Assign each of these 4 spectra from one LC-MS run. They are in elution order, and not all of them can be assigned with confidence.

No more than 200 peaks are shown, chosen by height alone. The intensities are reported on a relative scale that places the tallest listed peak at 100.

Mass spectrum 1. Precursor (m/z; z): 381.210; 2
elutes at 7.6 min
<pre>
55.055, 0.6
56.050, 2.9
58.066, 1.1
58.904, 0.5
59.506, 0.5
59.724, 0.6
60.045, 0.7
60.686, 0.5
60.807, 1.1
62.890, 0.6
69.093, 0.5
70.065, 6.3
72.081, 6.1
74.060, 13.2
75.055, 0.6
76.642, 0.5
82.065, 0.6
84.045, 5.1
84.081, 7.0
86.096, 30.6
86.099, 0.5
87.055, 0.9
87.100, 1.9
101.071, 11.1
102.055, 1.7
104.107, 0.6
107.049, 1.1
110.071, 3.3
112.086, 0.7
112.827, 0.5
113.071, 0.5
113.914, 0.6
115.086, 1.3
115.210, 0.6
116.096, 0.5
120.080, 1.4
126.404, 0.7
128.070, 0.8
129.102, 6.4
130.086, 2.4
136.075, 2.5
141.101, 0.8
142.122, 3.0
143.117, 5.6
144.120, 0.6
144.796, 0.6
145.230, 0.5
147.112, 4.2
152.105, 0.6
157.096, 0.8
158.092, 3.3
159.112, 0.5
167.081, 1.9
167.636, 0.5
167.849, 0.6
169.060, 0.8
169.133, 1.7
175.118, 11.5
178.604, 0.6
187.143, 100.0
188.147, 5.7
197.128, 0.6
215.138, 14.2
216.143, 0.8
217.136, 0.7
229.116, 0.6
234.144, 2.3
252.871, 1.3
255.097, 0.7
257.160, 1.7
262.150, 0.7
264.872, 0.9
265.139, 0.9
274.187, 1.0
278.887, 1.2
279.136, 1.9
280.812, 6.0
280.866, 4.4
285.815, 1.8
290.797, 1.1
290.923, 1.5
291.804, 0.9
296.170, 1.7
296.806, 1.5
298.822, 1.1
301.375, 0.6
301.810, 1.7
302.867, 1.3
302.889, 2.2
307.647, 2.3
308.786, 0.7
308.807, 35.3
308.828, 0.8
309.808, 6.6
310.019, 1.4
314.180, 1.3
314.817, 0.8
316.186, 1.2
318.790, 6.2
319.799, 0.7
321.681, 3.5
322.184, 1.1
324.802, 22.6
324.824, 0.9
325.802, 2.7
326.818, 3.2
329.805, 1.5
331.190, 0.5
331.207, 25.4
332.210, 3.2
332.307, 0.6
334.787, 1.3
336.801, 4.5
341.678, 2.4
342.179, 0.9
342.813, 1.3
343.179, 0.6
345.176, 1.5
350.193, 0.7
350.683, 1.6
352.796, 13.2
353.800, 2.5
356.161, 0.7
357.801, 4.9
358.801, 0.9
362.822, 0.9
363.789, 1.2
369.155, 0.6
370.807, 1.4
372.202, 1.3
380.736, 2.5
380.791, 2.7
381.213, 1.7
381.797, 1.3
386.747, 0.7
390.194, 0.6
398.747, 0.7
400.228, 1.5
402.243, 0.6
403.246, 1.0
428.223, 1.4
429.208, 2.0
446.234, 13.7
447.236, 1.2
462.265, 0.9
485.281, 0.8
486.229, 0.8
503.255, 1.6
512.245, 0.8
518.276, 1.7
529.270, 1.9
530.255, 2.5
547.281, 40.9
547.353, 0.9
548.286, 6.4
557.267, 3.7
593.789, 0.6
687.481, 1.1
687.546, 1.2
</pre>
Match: unassigned

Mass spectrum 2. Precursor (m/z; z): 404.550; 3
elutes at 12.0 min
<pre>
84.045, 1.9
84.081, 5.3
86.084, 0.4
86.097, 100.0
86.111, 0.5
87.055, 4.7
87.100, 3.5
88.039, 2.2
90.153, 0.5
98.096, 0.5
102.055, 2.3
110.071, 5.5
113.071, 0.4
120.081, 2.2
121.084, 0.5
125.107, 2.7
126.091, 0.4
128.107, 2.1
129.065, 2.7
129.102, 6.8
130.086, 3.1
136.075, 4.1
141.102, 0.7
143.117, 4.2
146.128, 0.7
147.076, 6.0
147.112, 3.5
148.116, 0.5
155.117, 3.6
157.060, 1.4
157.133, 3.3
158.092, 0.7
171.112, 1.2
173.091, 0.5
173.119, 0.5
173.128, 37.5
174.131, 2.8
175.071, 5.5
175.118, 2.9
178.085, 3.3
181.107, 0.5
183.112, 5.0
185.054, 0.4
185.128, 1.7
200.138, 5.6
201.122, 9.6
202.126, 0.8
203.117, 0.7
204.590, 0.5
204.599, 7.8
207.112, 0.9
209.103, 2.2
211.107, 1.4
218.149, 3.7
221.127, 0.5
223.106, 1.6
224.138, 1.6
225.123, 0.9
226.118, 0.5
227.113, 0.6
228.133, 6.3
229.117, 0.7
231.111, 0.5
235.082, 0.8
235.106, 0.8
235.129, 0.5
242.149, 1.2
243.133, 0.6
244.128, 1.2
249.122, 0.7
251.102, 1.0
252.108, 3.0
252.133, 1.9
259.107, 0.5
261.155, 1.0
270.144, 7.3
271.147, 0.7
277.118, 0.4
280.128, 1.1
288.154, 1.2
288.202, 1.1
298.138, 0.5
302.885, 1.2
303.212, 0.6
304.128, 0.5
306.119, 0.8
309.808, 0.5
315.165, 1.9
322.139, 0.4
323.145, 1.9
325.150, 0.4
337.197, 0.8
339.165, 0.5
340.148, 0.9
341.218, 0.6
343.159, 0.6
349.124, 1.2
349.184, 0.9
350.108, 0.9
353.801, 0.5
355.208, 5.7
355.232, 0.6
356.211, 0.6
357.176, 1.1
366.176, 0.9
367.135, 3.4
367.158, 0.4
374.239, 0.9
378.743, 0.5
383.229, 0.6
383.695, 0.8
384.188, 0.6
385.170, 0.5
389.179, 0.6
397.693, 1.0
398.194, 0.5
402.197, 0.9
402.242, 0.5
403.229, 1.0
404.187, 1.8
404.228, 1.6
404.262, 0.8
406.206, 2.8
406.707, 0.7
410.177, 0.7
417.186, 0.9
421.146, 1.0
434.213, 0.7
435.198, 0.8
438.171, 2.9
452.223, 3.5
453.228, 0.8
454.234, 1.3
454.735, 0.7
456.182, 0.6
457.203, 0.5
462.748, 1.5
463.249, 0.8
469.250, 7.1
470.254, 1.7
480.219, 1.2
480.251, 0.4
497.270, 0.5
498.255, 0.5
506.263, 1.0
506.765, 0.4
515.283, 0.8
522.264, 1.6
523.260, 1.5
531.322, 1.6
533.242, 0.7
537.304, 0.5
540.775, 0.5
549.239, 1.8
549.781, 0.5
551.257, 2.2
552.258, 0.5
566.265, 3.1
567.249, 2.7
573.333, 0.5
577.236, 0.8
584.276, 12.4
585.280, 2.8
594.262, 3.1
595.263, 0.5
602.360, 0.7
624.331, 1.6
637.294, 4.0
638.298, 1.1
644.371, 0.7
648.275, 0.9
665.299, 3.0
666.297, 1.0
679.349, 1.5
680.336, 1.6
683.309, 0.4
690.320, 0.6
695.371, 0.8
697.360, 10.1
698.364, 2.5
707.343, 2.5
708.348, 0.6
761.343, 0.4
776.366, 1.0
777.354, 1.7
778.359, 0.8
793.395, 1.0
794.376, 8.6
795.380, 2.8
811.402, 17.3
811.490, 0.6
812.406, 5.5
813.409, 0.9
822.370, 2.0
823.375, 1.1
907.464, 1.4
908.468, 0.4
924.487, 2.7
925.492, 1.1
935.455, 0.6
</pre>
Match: LSSLNLDNHAK
Confidence: 0.99
Elemental formula: C51H86N16O18; Share of listed intensity explained: 72%; Taxon: Mus musculus
Peak annotations: 84.081 imm K-17, 86.097 imm L/I, 87.055 imm N, 87.100 imm L/I M+1, 88.039 imm D, 110.071 imm H, 129.102 y1-18, 130.086 y1-17, 147.076 internal SS-28, 147.112 y1, 148.116 y1 M+1, 157.060 internal SS-18, 173.128 a2, 174.131 a2 M+1, 175.071 internal SS, 181.107 internal HA-28, 183.112 b2-18, 200.138 y2-18, 201.122 b2, 202.126 b2 M+1, 209.103 internal HA, 218.149 y2, 228.133 internal LN, 229.117 internal LD, 235.129 y4^2, 252.108 internal NH, 270.144 b3-18, 271.147 b3-18 M+1, 288.154 b3, 315.165 internal SLN, 323.145 internal NHA, 337.197 y3-18, 341.218 internal LNL, 343.159 internal NLD, 349.184 y6^2, 355.208 y3, 356.211 y3 M+1, 367.135 internal DNH, 383.229 b4-18, 397.693 y7-17^2, 398.194 y7-17^2 M+1, 402.197 internal SSLN, 406.206 y7^2, 406.707 y7^2 M+1, 438.171 internal DNHA, 452.223 y4-17, 453.228 y4-17 M+1, 454.234 y8-17^2, 454.735 y8-17^2 M+1, 457.203 internal NLDN, 462.748 y8^2, 463.249 y8^2 M+1, 469.250 y4, 470.254 y4 M+1, 480.219 internal LDNH, 497.270 b5-18, 498.255 b5-17, 506.263 y9^2, 506.765 y9^2 M+1, 515.283 b5, 540.775 y10-18^2, 549.781 y10^2, 566.265 y5-18, 567.249 y5-17, 584.276 y5, 585.280 y5 M+1, 679.349 y6-18, 680.336 y6-17, 697.360 y6, 698.364 y6 M+1, 793.395 y7-18, 794.376 y7-17, 795.380 y7-17 M+1, 811.402 y7, 812.406 y7 M+1, 813.409 y7 M+2, 907.464 y8-17, 908.468 y8-17 M+1, 924.487 y8, 925.492 y8 M+1

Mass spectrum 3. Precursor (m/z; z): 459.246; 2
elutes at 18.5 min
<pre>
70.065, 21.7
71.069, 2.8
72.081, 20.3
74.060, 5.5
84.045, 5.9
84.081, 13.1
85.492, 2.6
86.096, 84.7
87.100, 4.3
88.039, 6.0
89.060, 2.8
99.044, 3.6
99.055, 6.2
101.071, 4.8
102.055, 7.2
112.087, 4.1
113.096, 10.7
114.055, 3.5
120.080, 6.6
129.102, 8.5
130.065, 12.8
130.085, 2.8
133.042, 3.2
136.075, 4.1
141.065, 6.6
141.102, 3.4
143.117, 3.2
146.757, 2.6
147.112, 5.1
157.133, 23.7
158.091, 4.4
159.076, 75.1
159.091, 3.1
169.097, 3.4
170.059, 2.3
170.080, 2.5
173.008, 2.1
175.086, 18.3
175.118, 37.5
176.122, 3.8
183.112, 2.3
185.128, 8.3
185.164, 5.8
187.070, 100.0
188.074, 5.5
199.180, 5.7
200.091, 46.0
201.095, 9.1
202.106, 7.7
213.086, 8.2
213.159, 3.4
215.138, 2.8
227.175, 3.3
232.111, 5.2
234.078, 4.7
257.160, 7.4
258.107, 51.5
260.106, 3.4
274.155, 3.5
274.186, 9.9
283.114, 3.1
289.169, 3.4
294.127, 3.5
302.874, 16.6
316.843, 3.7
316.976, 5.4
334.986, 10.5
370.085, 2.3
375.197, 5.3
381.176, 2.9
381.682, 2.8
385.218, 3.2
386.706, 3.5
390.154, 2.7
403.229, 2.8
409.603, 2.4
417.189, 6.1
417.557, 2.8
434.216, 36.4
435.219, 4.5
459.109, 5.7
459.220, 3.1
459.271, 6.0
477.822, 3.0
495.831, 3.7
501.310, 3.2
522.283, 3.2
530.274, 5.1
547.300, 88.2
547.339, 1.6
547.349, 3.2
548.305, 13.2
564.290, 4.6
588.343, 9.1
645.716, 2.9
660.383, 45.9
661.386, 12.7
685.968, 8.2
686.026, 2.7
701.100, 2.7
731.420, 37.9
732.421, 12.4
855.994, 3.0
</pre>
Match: DAALLC(+57.02)VR
Confidence: 0.99
Elemental formula: C38H68N12O12S; Share of listed intensity explained: 64%; Taxon: Mus musculus
Peak annotations: 72.081 imm V, 86.096 imm L/I, 87.100 imm L/I M+1, 88.039 a1, 112.087 imm R-17, 133.042 imm C(cam), 157.133 internal AL-28, 158.091 y1-17, 159.076 a2, 175.118 y1, 176.122 y1 M+1, 185.128 internal AL, 187.070 b2, 188.074 b2 M+1, 199.180 internal LL-28, 227.175 internal LL, 232.111 internal C(+57.02)V-28, 257.160 y2-17, 258.107 b3, 260.106 internal C(+57.02)V, 274.155 y4^2, 274.186 y2, 417.189 y3-17, 434.216 y3, 435.219 y3 M+1, 530.274 y4-17, 547.300 y4, 548.305 y4 M+1, 660.383 y5, 661.386 y5 M+1, 731.420 y6, 732.421 y6 M+1

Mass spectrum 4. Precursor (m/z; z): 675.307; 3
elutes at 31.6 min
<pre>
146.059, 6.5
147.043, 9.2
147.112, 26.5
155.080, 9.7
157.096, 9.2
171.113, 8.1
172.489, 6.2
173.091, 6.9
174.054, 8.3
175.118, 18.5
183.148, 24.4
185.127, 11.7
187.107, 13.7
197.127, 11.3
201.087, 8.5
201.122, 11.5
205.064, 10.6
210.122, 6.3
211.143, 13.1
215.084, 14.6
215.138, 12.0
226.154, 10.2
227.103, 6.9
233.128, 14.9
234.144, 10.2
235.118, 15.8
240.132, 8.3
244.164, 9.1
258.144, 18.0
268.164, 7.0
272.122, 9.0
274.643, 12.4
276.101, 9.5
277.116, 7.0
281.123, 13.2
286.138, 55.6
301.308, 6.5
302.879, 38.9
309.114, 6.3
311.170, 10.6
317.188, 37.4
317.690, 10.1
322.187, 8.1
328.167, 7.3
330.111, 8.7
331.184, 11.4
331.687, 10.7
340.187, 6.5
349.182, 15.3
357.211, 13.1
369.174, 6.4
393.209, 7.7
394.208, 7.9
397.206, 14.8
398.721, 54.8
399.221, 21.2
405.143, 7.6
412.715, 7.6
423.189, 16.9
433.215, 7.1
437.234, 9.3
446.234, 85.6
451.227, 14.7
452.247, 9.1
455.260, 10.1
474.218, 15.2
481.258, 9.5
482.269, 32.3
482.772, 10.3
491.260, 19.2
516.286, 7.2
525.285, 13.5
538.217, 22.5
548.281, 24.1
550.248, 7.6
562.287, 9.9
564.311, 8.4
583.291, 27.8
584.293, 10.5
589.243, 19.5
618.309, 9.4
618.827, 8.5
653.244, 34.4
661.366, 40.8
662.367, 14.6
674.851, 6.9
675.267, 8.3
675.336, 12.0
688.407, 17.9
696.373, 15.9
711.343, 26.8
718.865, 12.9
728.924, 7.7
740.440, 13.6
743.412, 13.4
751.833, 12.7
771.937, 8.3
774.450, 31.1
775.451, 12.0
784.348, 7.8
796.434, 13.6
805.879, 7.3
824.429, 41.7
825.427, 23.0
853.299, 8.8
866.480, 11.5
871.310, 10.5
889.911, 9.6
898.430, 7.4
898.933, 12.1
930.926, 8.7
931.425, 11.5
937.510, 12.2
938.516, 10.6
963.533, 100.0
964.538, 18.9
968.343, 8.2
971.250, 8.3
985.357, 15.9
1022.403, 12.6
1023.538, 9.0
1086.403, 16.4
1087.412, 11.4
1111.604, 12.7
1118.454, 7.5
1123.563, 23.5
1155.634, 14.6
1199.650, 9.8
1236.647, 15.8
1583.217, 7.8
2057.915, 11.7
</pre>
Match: not identified

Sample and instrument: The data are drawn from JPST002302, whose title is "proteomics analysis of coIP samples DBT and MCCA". The sample material stems from Mus musculus. Co-immunoprecipitation proteomics from mouse hearts to examine interaction partners of BCKDH complex component DBT and of MCCA in wild type versus mitolnc-deficient mice. Specific antibody pull-downs are compared with IgG control pull-downs, with three biological replicates per group, each analysed as several runs. Sample details: genotype: wild type; treatment: anti-DBT antibody pull-down. The peptides result from digestion with trypsin. Acquisition: HCD on Q Exactive.